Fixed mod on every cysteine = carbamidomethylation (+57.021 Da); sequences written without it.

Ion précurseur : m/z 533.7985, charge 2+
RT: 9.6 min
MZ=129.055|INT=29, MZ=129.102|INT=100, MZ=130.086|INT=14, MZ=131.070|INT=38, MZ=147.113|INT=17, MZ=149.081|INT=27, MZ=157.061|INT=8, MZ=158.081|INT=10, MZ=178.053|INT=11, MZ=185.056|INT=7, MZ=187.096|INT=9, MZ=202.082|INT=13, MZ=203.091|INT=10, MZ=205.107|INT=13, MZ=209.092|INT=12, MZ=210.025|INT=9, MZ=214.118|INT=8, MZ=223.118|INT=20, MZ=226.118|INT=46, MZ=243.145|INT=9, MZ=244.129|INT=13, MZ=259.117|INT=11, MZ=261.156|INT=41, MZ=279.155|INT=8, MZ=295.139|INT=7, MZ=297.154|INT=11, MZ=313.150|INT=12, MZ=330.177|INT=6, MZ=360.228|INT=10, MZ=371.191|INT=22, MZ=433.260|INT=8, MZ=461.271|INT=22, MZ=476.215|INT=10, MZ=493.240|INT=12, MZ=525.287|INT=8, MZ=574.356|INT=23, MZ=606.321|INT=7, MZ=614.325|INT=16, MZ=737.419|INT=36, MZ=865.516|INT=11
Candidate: SNKYLTVNK
ID confidence: 0.99
Also possible: -
Modified residues: none | Molecular formula: C47H79N13O15 | Calculated mass: 1065.5819 Da | Mass error: +0.6 ppm | Backbone bonds with an ion: 7 of 8 | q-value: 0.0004 | Observed mass: 1065.582 Da | Stretches of unproven order: S1-N2
Annotation: 147.113 [y1], 261.156 [y2], 360.228 [y3], 461.271 [y4], 574.356 [y5], 737.419 [y6], 865.516 [y7], 433.260 [y7²⁺], 202.082 [b2], 330.177 [b3], 493.240 [b4], 606.321 [b5], 129.102 [y1-H2O], 130.086 [y1-NH3], 243.145 [y2-H2O], 244.129 [y2-NH3], 185.056 [b2-NH3], 313.150 [b3-NH3], 476.215 [b4-NH3], 525.287 [p-NH3²⁺]

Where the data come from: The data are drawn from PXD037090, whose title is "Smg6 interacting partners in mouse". Sample: Mus musculus. The sample: material: testis lysate; treatment: immunoprecipitation with anti-SMG7. Digestion was done with trypsin. Mass spectrometer: LTQ Orbitrap Elite. Fragmentation method: HCD.